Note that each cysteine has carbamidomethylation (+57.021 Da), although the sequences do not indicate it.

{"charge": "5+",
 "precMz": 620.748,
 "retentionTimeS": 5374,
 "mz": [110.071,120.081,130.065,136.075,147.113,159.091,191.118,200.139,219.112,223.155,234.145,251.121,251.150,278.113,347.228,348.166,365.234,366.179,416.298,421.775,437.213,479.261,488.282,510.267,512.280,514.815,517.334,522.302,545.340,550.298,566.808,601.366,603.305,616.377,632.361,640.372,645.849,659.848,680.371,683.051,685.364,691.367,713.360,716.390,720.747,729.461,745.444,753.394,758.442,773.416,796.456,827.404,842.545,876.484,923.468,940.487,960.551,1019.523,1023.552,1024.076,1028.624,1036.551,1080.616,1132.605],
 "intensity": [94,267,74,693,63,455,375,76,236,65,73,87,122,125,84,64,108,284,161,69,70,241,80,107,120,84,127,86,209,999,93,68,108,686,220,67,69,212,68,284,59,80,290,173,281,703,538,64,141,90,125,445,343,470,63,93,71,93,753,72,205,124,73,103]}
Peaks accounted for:
| m/z | ion |
|---|---|
| 147.113 | y(1) +K |
| 416.298 | y(3) +LR |
| 545.340 | y(4) +E |
| 616.377 | y(5) +A |
| 729.461 | y(6) +L |
| 365.234 | y(6)++ |
| 842.545 | y(7) +L |
| 421.775 | y(7)++ |
| 1028.624 | y(8) +W |
| 514.815 | y(8)++ |
| 1024.076 | y(17)++ |
| 683.051 | y(17)+++ |
| 1080.616 | y(18)++ +L |
| 720.747 | y(18)+++ |
| 758.442 | y(19)+++ +L |
| 796.456 | y(20)+++ +N |
| 251.150 | b(2) +HL |
| 366.179 | b(3) +D |
| 479.261 | b(4) +L |
| 550.298 | b(5) +A |
| 713.360 | b(6) +Y |
| 827.404 | b(7) +N |
| 940.487 | b(8) +L |
| 1036.551 | b(18)++ |
| 691.367 | b(18)+++ |
| 753.394 | b(19)+++ +W |
| 200.139 | y(3)-NH3++ |
| 348.166 | b(3)-H2O |
| 923.468 | b(8)-NH3 |
| 223.155 | a(2) |
| 522.302 | a(5) |
| 685.364 | a(6) |
| 278.113 | internal YN |
| 437.213 | internal LEGH |
| 110.071 | immonium H |
| 136.075 | immonium Y |
| 159.091 | immonium W |
Sequence: HLDLAYNLLEGHRELSPLWLLAELRK
P(correct): 99%
PTMs: none
Elemental formula: C143H227N39O38
Theoretical neutral mass: 3098.7029 Da
Share of listed intensity explained: 63%
Protein match: Serine/threonine-protein kinase 11-interacting protein (STK11IP, Q8N1F8)
Taxon: Homo sapiens
Neutral mass: 3098.704 Da
Order not fixed by the main ion series: H1-L2, E10-L18, L24-R25

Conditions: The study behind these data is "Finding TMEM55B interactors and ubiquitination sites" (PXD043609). The sample is from Homo sapiens. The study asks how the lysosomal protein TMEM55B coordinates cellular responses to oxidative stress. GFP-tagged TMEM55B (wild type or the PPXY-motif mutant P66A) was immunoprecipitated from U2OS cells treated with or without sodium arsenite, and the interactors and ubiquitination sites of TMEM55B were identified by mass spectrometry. Sample details: strain: U2OS; material: cells; genotype: overexpression of TMEM55B-GFP; extract: GFP immunoprecipitation, gel bands. Proteins were proteolysed with trypsin. The instrument was Orbitrap Fusion Lumos, and the fragmentation method was HCD.